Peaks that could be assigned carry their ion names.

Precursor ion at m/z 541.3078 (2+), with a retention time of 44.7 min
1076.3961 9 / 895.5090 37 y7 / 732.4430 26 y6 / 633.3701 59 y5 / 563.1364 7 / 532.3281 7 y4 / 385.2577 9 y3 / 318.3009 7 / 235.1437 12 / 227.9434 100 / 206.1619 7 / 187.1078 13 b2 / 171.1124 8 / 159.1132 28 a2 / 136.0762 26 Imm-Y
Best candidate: SVYVTFPLR (prob. 99%)
Molecular formula: C52H80N12O13; Cleavages seen: 5 of 8; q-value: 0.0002; Species: Heterocephalus glaber; Observed mass: 1080.601 Da

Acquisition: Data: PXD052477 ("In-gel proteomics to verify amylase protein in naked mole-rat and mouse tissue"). The study covers Mus musculus and Heterocephalus glaber. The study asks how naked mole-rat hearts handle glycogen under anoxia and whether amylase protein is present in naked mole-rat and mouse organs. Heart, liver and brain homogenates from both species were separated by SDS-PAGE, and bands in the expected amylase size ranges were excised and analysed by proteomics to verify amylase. Conditions of this sample: extract: in-gel tryptic digest. The digestion used trypsin. Instrument: Orbitrap Exploris 480 (fragmentation by HCD).